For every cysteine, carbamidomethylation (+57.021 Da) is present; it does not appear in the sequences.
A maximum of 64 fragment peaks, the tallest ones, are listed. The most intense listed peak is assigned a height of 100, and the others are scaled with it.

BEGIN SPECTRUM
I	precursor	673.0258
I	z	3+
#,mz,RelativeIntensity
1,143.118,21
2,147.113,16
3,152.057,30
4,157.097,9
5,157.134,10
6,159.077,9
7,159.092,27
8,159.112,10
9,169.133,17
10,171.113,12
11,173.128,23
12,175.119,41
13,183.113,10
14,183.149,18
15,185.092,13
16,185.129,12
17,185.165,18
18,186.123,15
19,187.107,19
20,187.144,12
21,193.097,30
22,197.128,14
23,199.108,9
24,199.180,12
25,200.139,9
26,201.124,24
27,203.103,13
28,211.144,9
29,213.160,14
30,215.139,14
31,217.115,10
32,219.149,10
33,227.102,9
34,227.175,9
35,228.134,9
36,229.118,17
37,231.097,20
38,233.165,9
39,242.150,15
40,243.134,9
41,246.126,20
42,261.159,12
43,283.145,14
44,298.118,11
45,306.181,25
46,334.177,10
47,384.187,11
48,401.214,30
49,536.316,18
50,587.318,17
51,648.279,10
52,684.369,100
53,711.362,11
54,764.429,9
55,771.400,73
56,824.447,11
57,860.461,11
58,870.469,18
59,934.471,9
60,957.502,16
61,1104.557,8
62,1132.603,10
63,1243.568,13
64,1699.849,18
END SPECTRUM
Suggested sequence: TELGLQSIAFSVSPSVPER (prob. 99%)
Mods: none; Chemical formula: C89H145N23O30; Mass error: +1.4 ppm; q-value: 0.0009; From protein: Fucose-1-phosphate guanylyltransferase (Fpgt, G5E8F4); Species: Mus musculus; Neutral mass: 2016.056 Da; Residues whose order the peaks leave open: T1-E2, L3-F10, S15-V16, P17-E18
Peak labels: 175.119: y1+, 203.103: a2+, 231.097: b2+, 334.177: y6-NH3++, 384.187: y3-NH3+, 401.214: y3+, 587.318: y5+, 684.369: y6+, 711.362: b7-H2O+, 771.400: y7+, 824.447: b8-H2O+, 870.469: y8+, 957.502: y9+

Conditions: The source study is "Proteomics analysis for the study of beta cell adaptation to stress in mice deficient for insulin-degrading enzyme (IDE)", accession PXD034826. Species of origin: Mus musculus. Sample details: strain: NOD; material: pancreatic islets. Digestion of the proteins employed trypsin. Spectra were acquired on timsTOF. Where isotope peaks gave a fragment's charge, it was converted to its singly charged m/z.